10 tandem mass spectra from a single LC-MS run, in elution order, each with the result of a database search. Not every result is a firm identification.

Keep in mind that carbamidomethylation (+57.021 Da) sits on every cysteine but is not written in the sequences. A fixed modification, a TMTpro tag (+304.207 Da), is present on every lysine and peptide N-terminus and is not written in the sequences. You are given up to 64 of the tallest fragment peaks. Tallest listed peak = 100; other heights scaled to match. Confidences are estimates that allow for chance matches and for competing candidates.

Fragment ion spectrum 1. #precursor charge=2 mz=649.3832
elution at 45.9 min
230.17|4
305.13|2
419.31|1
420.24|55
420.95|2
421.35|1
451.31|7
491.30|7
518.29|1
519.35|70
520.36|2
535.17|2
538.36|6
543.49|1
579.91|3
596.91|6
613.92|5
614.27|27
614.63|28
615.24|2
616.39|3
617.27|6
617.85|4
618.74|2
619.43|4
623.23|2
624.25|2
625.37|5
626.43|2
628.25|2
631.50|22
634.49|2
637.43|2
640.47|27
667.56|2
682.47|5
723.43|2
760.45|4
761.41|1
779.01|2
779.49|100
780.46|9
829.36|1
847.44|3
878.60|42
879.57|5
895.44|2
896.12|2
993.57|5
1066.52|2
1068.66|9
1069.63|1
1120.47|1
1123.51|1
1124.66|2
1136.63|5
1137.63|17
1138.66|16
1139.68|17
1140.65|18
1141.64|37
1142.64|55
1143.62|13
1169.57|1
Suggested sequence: DVPGSSK, 0.99
Monoisotopic mass: 1296.7535 Da
Error: -1.2 ppm
Explained intensity: 50%
Interpreted peaks:
230.17|4 [unassigned]
305.13|2 [unassigned]
419.31|1 [unassigned]
420.24|55 [b1]
420.95|2 [unassigned]
421.35|1 [unassigned]
451.31|7 [y1]
491.30|7 [a2]
518.29|1 [unassigned]
519.35|70 [b2]
520.36|2 [unassigned]
535.17|2 [unassigned]
538.36|6 [y2]
543.49|1 [unassigned]
579.91|3 [unassigned]
596.91|6 [unassigned]
613.92|5 [unassigned]
614.27|27 [unassigned]
614.63|28 [unassigned]
615.24|2 [unassigned]
616.39|3 [b3]
617.27|6 [unassigned]
617.85|4 [unassigned]
618.74|2 [unassigned]
619.43|4 [unassigned]
623.23|2 [unassigned]
624.25|2 [unassigned]
625.37|5 [y3]
626.43|2 [y3 13C]
628.25|2 [unassigned]
631.50|22 [unassigned]
634.49|2 [unassigned]
637.43|2 [unassigned]
640.47|27 [p-H2O 2+]
667.56|2 [unassigned]
682.47|5 [y4]
723.43|2 [unassigned]
760.45|4 [b5]
761.41|1 [unassigned]
779.01|2 [unassigned]
779.49|100 [y5]
780.46|9 [y5 13C]
829.36|1 [unassigned]
847.44|3 [b6]
878.60|42 [y6]
879.57|5 [y6 13C]
895.44|2 [unassigned]
896.12|2 [unassigned]
993.57|5 [unassigned]
1066.52|2 [unassigned]
1068.66|9 [unassigned]
1069.63|1 [unassigned]
1120.47|1 [unassigned]
1123.51|1 [unassigned]
1124.66|2 [unassigned]
1136.63|5 [unassigned]
1137.63|17 [unassigned]
1138.66|16 [unassigned]
1139.68|17 [unassigned]
1140.65|18 [unassigned]
1141.64|37 [unassigned]
1142.64|55 [unassigned]
1143.62|13 [unassigned]
1169.57|1 [unassigned]

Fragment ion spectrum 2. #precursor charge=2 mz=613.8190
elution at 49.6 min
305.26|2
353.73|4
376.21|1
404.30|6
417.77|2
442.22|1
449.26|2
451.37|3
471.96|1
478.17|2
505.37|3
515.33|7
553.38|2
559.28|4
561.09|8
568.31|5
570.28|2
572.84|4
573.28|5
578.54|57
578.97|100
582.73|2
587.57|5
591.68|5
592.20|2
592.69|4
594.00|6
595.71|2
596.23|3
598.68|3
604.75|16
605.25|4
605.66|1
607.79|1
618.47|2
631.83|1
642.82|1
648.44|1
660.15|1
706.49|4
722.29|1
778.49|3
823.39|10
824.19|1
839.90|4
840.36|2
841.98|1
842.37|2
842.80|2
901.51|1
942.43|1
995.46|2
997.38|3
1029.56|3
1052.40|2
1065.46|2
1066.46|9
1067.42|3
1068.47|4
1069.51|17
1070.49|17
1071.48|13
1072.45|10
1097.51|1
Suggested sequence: VTLCGCGR, 0.90
Monoisotopic mass: 1225.6232 Da
Error: +0.2 ppm
Explained intensity: 11%
Interpreted peaks:
305.26|2 [unassigned]
353.73|4 [unassigned]
376.21|1 [unassigned]
404.30|6 [b1]
417.77|2 [unassigned]
442.22|1 [unassigned]
449.26|2 [unassigned]
451.37|3 [unassigned]
471.96|1 [unassigned]
478.17|2 [unassigned]
505.37|3 [b2]
515.33|7 [unassigned]
553.38|2 [unassigned]
559.28|4 [unassigned]
561.09|8 [unassigned]
568.31|5 [unassigned]
570.28|2 [unassigned]
572.84|4 [unassigned]
573.28|5 [unassigned]
578.54|57 [unassigned]
578.97|100 [unassigned]
582.73|2 [unassigned]
587.57|5 [unassigned]
591.68|5 [unassigned]
592.20|2 [y5-NH3]
592.69|4 [unassigned]
594.00|6 [unassigned]
595.71|2 [unassigned]
596.23|3 [unassigned]
598.68|3 [unassigned]
604.75|16 [p-H2O 2+]
605.25|4 [unassigned]
605.66|1 [unassigned]
607.79|1 [unassigned]
618.47|2 [unassigned]
631.83|1 [unassigned]
642.82|1 [unassigned]
648.44|1 [unassigned]
660.15|1 [unassigned]
706.49|4 [unassigned]
722.29|1 [unassigned]
778.49|3 [b4]
823.39|10 [y7]
824.19|1 [unassigned]
839.90|4 [unassigned]
840.36|2 [unassigned]
841.98|1 [unassigned]
842.37|2 [unassigned]
842.80|2 [unassigned]
901.51|1 [unassigned]
942.43|1 [unassigned]
995.46|2 [b6]
997.38|3 [unassigned]
1029.56|3 [unassigned]
1052.40|2 [b7]
1065.46|2 [unassigned]
1066.46|9 [unassigned]
1067.42|3 [unassigned]
1068.47|4 [unassigned]
1069.51|17 [unassigned]
1070.49|17 [unassigned]
1071.48|13 [unassigned]
1072.45|10 [unassigned]
1097.51|1 [unassigned]

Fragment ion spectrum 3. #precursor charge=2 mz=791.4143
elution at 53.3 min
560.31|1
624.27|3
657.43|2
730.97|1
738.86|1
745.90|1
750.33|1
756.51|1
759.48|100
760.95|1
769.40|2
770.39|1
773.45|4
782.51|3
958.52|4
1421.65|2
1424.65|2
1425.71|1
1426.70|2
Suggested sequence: GM[Oxidation]DATEAQAVLR, 0.60 / another sequence or form, 0.40
Interpreted peaks:
560.31|1 [unassigned]
624.27|3 [b3]
657.43|2 [unassigned]
730.97|1 [unassigned]
738.86|1 [unassigned]
745.90|1 [unassigned]
750.33|1 [unassigned]
756.51|1 [unassigned]
759.48|100 [unassigned]
760.95|1 [unassigned]
769.40|2 [unassigned]
770.39|1 [unassigned]
773.45|4 [unassigned]
782.51|3 [p-H2O 2+]
958.52|4 [y9]
1421.65|2 [unassigned]
1424.65|2 [unassigned]
1425.71|1 [unassigned]
1426.70|2 [unassigned]

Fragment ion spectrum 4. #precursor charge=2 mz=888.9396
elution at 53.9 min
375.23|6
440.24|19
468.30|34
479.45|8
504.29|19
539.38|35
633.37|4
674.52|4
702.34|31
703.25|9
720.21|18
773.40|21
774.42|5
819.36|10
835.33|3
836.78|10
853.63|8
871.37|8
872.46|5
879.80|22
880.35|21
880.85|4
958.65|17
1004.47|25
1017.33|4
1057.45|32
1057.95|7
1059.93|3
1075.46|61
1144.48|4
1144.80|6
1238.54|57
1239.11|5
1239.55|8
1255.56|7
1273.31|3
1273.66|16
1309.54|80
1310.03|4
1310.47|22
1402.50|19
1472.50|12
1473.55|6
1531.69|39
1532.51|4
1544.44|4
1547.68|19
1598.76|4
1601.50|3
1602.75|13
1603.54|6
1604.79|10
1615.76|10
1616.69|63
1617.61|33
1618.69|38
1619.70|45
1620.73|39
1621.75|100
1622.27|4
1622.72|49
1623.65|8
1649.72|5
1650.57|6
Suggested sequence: YAYANAVSEEEAR, 0.99
Monoisotopic mass: 1775.8651 Da
Error: -0.2 ppm
Explained intensity: 50%
Interpreted peaks:
375.23|6 [y3]
440.24|19 [a1]
468.30|34 [b1]
479.45|8 [unassigned]
504.29|19 [y4]
539.38|35 [b2]
633.37|4 [y5]
674.52|4 [unassigned]
702.34|31 [b3]
703.25|9 [unassigned]
720.21|18 [y6]
773.40|21 [b4]
774.42|5 [b4 13C]
819.36|10 [y7]
835.33|3 [unassigned]
836.78|10 [unassigned]
853.63|8 [unassigned]
871.37|8 [unassigned]
872.46|5 [unassigned]
879.80|22 [p-H2O 2+]
880.35|21 [unassigned]
880.85|4 [unassigned]
958.65|17 [b6]
1004.47|25 [y9]
1017.33|4 [unassigned]
1057.45|32 [b7]
1057.95|7 [unassigned]
1059.93|3 [unassigned]
1075.46|61 [y10]
1144.48|4 [b8]
1144.80|6 [unassigned]
1238.54|57 [y11]
1239.11|5 [unassigned]
1239.55|8 [unassigned]
1255.56|7 [b9-H2O]
1273.31|3 [unassigned]
1273.66|16 [b9]
1309.54|80 [y12]
1310.03|4 [unassigned]
1310.47|22 [unassigned]
1402.50|19 [b10]
1472.50|12 [unassigned]
1473.55|6 [unassigned]
1531.69|39 [b11]
1532.51|4 [b11 13C]
1544.44|4 [unassigned]
1547.68|19 [unassigned]
1598.76|4 [unassigned]
1601.50|3 [unassigned]
1602.75|13 [b12]
1603.54|6 [unassigned]
1604.79|10 [unassigned]
1615.76|10 [unassigned]
1616.69|63 [unassigned]
1617.61|33 [unassigned]
1618.69|38 [unassigned]
1619.70|45 [unassigned]
1620.73|39 [unassigned]
1621.75|100 [unassigned]
1622.27|4 [unassigned]
1622.72|49 [unassigned]
1623.65|8 [unassigned]
1649.72|5 [unassigned]
1650.57|6 [unassigned]

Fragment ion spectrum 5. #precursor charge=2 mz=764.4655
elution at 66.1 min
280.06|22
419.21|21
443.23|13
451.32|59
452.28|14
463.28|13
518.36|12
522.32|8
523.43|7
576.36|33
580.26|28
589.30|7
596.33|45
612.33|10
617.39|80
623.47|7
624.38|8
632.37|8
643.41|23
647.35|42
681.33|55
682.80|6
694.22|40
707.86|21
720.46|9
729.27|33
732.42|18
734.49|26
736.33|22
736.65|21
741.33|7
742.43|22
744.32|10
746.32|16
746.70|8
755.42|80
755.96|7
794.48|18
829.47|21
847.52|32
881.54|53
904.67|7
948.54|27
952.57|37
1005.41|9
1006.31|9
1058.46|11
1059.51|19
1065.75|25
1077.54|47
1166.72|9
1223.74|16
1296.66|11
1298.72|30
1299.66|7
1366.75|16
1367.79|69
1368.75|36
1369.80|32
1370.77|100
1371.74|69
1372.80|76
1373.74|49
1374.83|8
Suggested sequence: GTLASITEK, 0.99
Monoisotopic mass: 1526.9165 Da
Error: -0.0 ppm
Explained intensity: 37%
Interpreted peaks:
280.06|22 [unassigned]
419.21|21 [unassigned]
443.23|13 [unassigned]
451.32|59 [y1]
452.28|14 [y1 13C]
463.28|13 [b2]
518.36|12 [unassigned]
522.32|8 [unassigned]
523.43|7 [unassigned]
576.36|33 [b3]
580.26|28 [y2]
589.30|7 [unassigned]
596.33|45 [unassigned]
612.33|10 [unassigned]
617.39|80 [unassigned]
623.47|7 [unassigned]
624.38|8 [unassigned]
632.37|8 [unassigned]
643.41|23 [unassigned]
647.35|42 [b4]
681.33|55 [y3]
682.80|6 [unassigned]
694.22|40 [unassigned]
707.86|21 [unassigned]
720.46|9 [unassigned]
729.27|33 [unassigned]
732.42|18 [unassigned]
734.49|26 [b5]
736.33|22 [unassigned]
736.65|21 [unassigned]
741.33|7 [unassigned]
742.43|22 [unassigned]
744.32|10 [unassigned]
746.32|16 [unassigned]
746.70|8 [unassigned]
755.42|80 [p-H2O 2+]
755.96|7 [unassigned]
794.48|18 [y4]
829.47|21 [b6-H2O]
847.52|32 [b6]
881.54|53 [y5]
904.67|7 [unassigned]
948.54|27 [b7]
952.57|37 [y6]
1005.41|9 [unassigned]
1006.31|9 [unassigned]
1058.46|11 [unassigned]
1059.51|19 [b8-H2O]
1065.75|25 [y7]
1077.54|47 [b8]
1166.72|9 [y8]
1223.74|16 [unassigned]
1296.66|11 [unassigned]
1298.72|30 [unassigned]
1299.66|7 [unassigned]
1366.75|16 [unassigned]
1367.79|69 [unassigned]
1368.75|36 [unassigned]
1369.80|32 [unassigned]
1370.77|100 [unassigned]
1371.74|69 [unassigned]
1372.80|76 [unassigned]
1373.74|49 [unassigned]
1374.83|8 [unassigned]

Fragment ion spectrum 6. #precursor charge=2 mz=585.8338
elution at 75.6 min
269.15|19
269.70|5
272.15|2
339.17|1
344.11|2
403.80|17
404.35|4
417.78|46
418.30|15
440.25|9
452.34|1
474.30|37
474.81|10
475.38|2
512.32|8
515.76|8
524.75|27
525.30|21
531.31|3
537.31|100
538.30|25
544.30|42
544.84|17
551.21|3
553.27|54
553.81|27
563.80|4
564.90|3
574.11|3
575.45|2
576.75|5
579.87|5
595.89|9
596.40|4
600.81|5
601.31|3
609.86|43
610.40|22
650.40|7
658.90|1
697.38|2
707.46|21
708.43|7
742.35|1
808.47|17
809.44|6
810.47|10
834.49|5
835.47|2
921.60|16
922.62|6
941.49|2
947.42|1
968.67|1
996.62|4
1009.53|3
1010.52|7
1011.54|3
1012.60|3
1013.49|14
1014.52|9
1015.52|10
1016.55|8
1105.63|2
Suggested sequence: SGFTLWR, 0.90
Monoisotopic mass: 1169.6518 Da
Error: +1.1 ppm
Explained intensity: 8%
Interpreted peaks:
269.15|19 [unassigned]
269.70|5 [unassigned]
272.15|2 [unassigned]
339.17|1 [unassigned]
344.11|2 [y2-NH3]
403.80|17 [unassigned]
404.35|4 [unassigned]
417.78|46 [unassigned]
418.30|15 [unassigned]
440.25|9 [unassigned]
452.34|1 [unassigned]
474.30|37 [y3]
474.81|10 [unassigned]
475.38|2 [unassigned]
512.32|8 [unassigned]
515.76|8 [unassigned]
524.75|27 [unassigned]
525.30|21 [unassigned]
531.31|3 [unassigned]
537.31|100 [unassigned]
538.30|25 [unassigned]
544.30|42 [unassigned]
544.84|17 [unassigned]
551.21|3 [unassigned]
553.27|54 [unassigned]
553.81|27 [unassigned]
563.80|4 [unassigned]
564.90|3 [unassigned]
574.11|3 [unassigned]
575.45|2 [y4]
576.75|5 [unassigned]
579.87|5 [unassigned]
595.89|9 [unassigned]
596.40|4 [b3]
600.81|5 [unassigned]
601.31|3 [unassigned]
609.86|43 [unassigned]
610.40|22 [unassigned]
650.40|7 [unassigned]
658.90|1 [unassigned]
697.38|2 [b4]
707.46|21 [unassigned]
708.43|7 [unassigned]
742.35|1 [unassigned]
808.47|17 [unassigned]
809.44|6 [unassigned]
810.47|10 [b5]
834.49|5 [unassigned]
835.47|2 [unassigned]
921.60|16 [unassigned]
922.62|6 [unassigned]
941.49|2 [unassigned]
947.42|1 [unassigned]
968.67|1 [unassigned]
996.62|4 [b6]
1009.53|3 [unassigned]
1010.52|7 [unassigned]
1011.54|3 [unassigned]
1012.60|3 [unassigned]
1013.49|14 [unassigned]
1014.52|9 [unassigned]
1015.52|10 [unassigned]
1016.55|8 [unassigned]
1105.63|2 [unassigned]

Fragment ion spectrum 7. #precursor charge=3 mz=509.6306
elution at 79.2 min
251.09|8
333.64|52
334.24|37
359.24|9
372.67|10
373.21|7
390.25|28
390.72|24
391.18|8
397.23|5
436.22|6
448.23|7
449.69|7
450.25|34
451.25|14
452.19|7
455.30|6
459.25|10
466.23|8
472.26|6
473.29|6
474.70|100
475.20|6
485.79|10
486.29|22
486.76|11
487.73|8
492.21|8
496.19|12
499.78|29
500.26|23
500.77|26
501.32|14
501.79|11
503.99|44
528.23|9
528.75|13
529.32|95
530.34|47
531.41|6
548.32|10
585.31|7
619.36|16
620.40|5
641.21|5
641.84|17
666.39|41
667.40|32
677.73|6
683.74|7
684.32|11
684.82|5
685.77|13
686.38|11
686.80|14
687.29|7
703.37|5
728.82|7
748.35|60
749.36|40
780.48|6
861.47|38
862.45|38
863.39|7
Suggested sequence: GWAELHGLLAR, 0.99
Monoisotopic mass: 1525.8690 Da
Error: +0.6 ppm
Explained intensity: 42%
Interpreted peaks:
251.09|8 [unassigned]
333.64|52 [y6 2+]
334.24|37 [a1]
359.24|9 [y3]
372.67|10 [unassigned]
373.21|7 [unassigned]
390.25|28 [y7 2+]
390.72|24 [unassigned]
391.18|8 [unassigned]
397.23|5 [unassigned]
436.22|6 [unassigned]
448.23|7 [unassigned]
449.69|7 [unassigned]
450.25|34 [unassigned]
451.25|14 [unassigned]
452.19|7 [unassigned]
455.30|6 [unassigned]
459.25|10 [unassigned]
466.23|8 [unassigned]
472.26|6 [y4]
473.29|6 [unassigned]
474.70|100 [unassigned]
475.20|6 [unassigned]
485.79|10 [unassigned]
486.29|22 [unassigned]
486.76|11 [unassigned]
487.73|8 [unassigned]
492.21|8 [unassigned]
496.19|12 [unassigned]
499.78|29 [b6 2+]
500.26|23 [unassigned]
500.77|26 [unassigned]
501.32|14 [unassigned]
501.79|11 [unassigned]
503.99|44 [p-H2O 3+]
528.23|9 [unassigned]
528.75|13 [b7 2+]
529.32|95 [y5]
530.34|47 [unassigned]
531.41|6 [unassigned]
548.32|10 [b2]
585.31|7 [unassigned]
619.36|16 [b3]
620.40|5 [b3 13C]
641.21|5 [unassigned]
641.84|17 [b9 2+]
666.39|41 [y6]
667.40|32 [unassigned]
677.73|6 [unassigned]
683.74|7 [unassigned]
684.32|11 [unassigned]
684.82|5 [unassigned]
685.77|13 [unassigned]
686.38|11 [unassigned]
686.80|14 [unassigned]
687.29|7 [unassigned]
703.37|5 [unassigned]
728.82|7 [unassigned]
748.35|60 [b4]
749.36|40 [unassigned]
780.48|6 [unassigned]
861.47|38 [b5]
862.45|38 [unassigned]
863.39|7 [unassigned]

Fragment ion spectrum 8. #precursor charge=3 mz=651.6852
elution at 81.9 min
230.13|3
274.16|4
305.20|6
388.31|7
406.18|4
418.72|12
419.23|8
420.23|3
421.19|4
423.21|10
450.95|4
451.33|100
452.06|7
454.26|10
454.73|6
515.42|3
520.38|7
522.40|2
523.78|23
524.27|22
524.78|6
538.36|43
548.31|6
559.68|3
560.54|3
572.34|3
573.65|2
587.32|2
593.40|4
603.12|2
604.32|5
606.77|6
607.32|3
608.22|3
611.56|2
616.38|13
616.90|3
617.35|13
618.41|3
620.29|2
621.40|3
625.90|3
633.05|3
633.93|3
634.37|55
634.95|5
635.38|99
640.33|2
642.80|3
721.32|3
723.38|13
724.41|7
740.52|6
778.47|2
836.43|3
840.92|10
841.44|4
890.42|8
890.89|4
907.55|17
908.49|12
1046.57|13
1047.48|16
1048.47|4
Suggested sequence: AAFELAPDLTM[Oxidation]QAVR, 0.90
Monoisotopic mass: 1952.0362 Da
Error: -1.2 ppm
Explained intensity: 19%
Interpreted peaks:
230.13|3 [unassigned]
274.16|4 [y2]
305.20|6 [unassigned]
388.31|7 [unassigned]
406.18|4 [unassigned]
418.72|12 [b5 2+]
419.23|8 [unassigned]
420.23|3 [unassigned]
421.19|4 [unassigned]
423.21|10 [unassigned]
450.95|4 [unassigned]
451.33|100 [unassigned]
452.06|7 [unassigned]
454.26|10 [b6 2+]
454.73|6 [unassigned]
515.42|3 [unassigned]
520.38|7 [unassigned]
522.40|2 [unassigned]
523.78|23 [y9 2+]
524.27|22 [unassigned]
524.78|6 [unassigned]
538.36|43 [unassigned]
548.31|6 [unassigned]
559.68|3 [unassigned]
560.54|3 [unassigned]
572.34|3 [unassigned]
573.65|2 [unassigned]
587.32|2 [unassigned]
593.40|4 [unassigned]
603.12|2 [unassigned]
604.32|5 [unassigned]
606.77|6 [unassigned]
607.32|3 [unassigned]
608.22|3 [unassigned]
611.56|2 [unassigned]
616.38|13 [unassigned]
616.90|3 [unassigned]
617.35|13 [unassigned]
618.41|3 [unassigned]
620.29|2 [y5]
621.40|3 [unassigned]
625.90|3 [unassigned]
633.05|3 [unassigned]
633.93|3 [unassigned]
634.37|55 [unassigned]
634.95|5 [unassigned]
635.38|99 [unassigned]
640.33|2 [unassigned]
642.80|3 [unassigned]
721.32|3 [y6]
723.38|13 [b4]
724.41|7 [b4 13C]
740.52|6 [unassigned]
778.47|2 [unassigned]
836.43|3 [b5]
840.92|10 [b13 2+]
841.44|4 [unassigned]
890.42|8 [unassigned]
890.89|4 [unassigned]
907.55|17 [b6]
908.49|12 [b6 13C]
1046.57|13 [y9]
1047.48|16 [unassigned]
1048.47|4 [unassigned]

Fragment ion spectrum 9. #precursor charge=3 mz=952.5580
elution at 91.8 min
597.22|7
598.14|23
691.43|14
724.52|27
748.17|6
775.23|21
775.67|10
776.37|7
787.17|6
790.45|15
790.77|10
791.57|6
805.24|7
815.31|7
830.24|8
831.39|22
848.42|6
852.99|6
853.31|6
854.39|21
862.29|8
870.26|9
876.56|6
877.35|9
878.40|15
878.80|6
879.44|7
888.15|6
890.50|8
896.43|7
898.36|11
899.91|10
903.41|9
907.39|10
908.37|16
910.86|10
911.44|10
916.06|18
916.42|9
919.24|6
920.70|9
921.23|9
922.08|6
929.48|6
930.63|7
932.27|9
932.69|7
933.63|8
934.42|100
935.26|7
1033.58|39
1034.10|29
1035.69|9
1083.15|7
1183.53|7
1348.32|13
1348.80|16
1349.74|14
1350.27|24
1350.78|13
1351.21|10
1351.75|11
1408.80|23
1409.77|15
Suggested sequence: SVSLVPQKPYLFAGTVASNLR, 0.90
Monoisotopic mass: 2854.6566 Da
Error: -1.5 ppm
Explained intensity: 23%
Interpreted peaks:
597.22|7 [unassigned]
598.14|23 [unassigned]
691.43|14 [b4]
724.52|27 [b8 2+]
748.17|6 [unassigned]
775.23|21 [unassigned]
775.67|10 [unassigned]
776.37|7 [unassigned]
787.17|6 [unassigned]
790.45|15 [b5]
790.77|10 [unassigned]
791.57|6 [unassigned]
805.24|7 [unassigned]
815.31|7 [unassigned]
830.24|8 [unassigned]
831.39|22 [unassigned]
848.42|6 [unassigned]
852.99|6 [unassigned]
853.31|6 [unassigned]
854.39|21 [b10 2+]
862.29|8 [unassigned]
870.26|9 [unassigned]
876.56|6 [unassigned]
877.35|9 [unassigned]
878.40|15 [unassigned]
878.80|6 [unassigned]
879.44|7 [unassigned]
888.15|6 [unassigned]
890.50|8 [unassigned]
896.43|7 [unassigned]
898.36|11 [unassigned]
899.91|10 [unassigned]
903.41|9 [unassigned]
907.39|10 [unassigned]
908.37|16 [unassigned]
910.86|10 [unassigned]
911.44|10 [b11 2+]
916.06|18 [unassigned]
916.42|9 [unassigned]
919.24|6 [unassigned]
920.70|9 [unassigned]
921.23|9 [y14 2+]
922.08|6 [unassigned]
929.48|6 [unassigned]
930.63|7 [unassigned]
932.27|9 [unassigned]
932.69|7 [unassigned]
933.63|8 [unassigned]
934.42|100 [unassigned]
935.26|7 [unassigned]
1033.58|39 [y16 2+]
1034.10|29 [unassigned]
1035.69|9 [y10]
1083.15|7 [y17 2+]
1183.53|7 [unassigned]
1348.32|13 [unassigned]
1348.80|16 [unassigned]
1349.74|14 [unassigned]
1350.27|24 [unassigned]
1350.78|13 [unassigned]
1351.21|10 [unassigned]
1351.75|11 [unassigned]
1408.80|23 [y13]
1409.77|15 [y13 13C]

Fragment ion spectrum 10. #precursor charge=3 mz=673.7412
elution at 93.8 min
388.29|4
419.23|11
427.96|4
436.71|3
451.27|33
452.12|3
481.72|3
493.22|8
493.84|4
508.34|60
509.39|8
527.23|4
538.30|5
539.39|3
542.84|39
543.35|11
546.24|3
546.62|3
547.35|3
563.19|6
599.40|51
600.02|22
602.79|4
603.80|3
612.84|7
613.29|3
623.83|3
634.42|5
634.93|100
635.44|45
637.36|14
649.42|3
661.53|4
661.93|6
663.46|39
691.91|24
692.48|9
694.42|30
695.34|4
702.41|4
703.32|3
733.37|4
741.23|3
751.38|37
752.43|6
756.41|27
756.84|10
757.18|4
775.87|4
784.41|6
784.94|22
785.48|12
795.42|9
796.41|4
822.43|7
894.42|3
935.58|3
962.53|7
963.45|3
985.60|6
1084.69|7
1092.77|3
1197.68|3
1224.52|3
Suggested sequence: GGPSVLGIVLAGGEGK, 0.99
Monoisotopic mass: 2018.2021 Da
Error: -0.2 ppm
Explained intensity: 68%
Interpreted peaks:
388.29|4 [unassigned]
419.23|11 [b2]
427.96|4 [unassigned]
436.71|3 [unassigned]
451.27|33 [y1]
452.12|3 [y1 13C]
481.72|3 [unassigned]
493.22|8 [unassigned]
493.84|4 [unassigned]
508.34|60 [y2]
509.39|8 [y2 13C]
527.23|4 [unassigned]
538.30|5 [unassigned]
539.39|3 [unassigned]
542.84|39 [b9 2+]
543.35|11 [unassigned]
546.24|3 [unassigned]
546.62|3 [unassigned]
547.35|3 [unassigned]
563.19|6 [unassigned]
599.40|51 [b10 2+]
600.02|22 [unassigned]
602.79|4 [y10 2+]
603.80|3 [unassigned]
612.84|7 [unassigned]
613.29|3 [unassigned]
623.83|3 [unassigned]
634.42|5 [unassigned]
634.93|100 [b11 2+]
635.44|45 [unassigned]
637.36|14 [y3]
649.42|3 [unassigned]
661.53|4 [unassigned]
661.93|6 [unassigned]
663.46|39 [b12 2+]
691.91|24 [b13 2+]
692.48|9 [unassigned]
694.42|30 [y4]
695.34|4 [y4 13C]
702.41|4 [b5]
703.32|3 [unassigned]
733.37|4 [y5-H2O]
741.23|3 [unassigned]
751.38|37 [y5]
752.43|6 [unassigned]
756.41|27 [b14 2+]
756.84|10 [unassigned]
757.18|4 [unassigned]
775.87|4 [unassigned]
784.41|6 [unassigned]
784.94|22 [b15 2+]
785.48|12 [unassigned]
795.42|9 [unassigned]
796.41|4 [unassigned]
822.43|7 [y6]
894.42|3 [unassigned]
935.58|3 [y7]
962.53|7 [unassigned]
963.45|3 [unassigned]
985.60|6 [b8]
1084.69|7 [b9]
1092.77|3 [unassigned]
1197.68|3 [b10]
1224.52|3 [unassigned]

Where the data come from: This one is from Streptomyces formicae. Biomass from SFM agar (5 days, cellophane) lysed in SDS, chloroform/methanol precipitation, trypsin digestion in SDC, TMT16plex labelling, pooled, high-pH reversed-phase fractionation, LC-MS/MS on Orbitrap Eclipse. Recorded for this sample: material: whole-cell biomass; medium: SFM agar; time: 5 days growth. Digestion was done with trypsin. Instrument: Orbitrap Eclipse, CID. Expect fragment mass errors of up to 0.5 m/z.